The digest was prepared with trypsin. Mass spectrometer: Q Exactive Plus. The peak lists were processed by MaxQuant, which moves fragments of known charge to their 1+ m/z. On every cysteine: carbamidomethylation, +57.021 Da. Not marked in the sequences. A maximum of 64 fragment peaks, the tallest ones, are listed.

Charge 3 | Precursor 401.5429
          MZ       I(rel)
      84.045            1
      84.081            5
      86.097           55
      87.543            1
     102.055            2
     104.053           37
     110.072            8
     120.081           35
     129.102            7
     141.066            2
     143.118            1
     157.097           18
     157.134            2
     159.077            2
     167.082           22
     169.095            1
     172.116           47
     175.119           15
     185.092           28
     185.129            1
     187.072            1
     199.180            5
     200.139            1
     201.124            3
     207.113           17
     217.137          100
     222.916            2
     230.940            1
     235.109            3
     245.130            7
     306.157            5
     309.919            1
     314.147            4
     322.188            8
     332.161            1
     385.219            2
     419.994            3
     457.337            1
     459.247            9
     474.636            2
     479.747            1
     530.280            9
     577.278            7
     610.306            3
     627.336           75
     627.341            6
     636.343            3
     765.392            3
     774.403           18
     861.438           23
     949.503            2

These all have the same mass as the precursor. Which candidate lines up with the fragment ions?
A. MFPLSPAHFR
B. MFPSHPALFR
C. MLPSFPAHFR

C = MLPSFPAHFR. The b and y ion matches total 5 for A, 2 for B and 9 for C.

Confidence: 0.99
Fragment ions: 86.097 -> immonium L/I | 104.053 -> immonium M | 110.072 -> immonium H | 120.081 -> immonium F | 157.097 -> int(PS-CO) | 167.082 -> int(PS-H2O) | 169.095 -> int(PA) | 175.119 -> y1 | 185.092 -> int(PS) | 207.113 -> int(SF-CO) | 217.137 -> a2 | 235.109 -> int(SF) | 245.130 -> b2 | 306.157 -> int(PAH) | 314.147 -> int(PSF-H2O) | 322.188 -> y2 | 332.161 -> int(PSF) | 459.247 -> y3 | 479.747 -> y8(2+) | 530.280 -> y4 | 610.306 -> y5-NH3 | 627.336 -> y5 | 774.403 -> y6 | 861.438 -> y7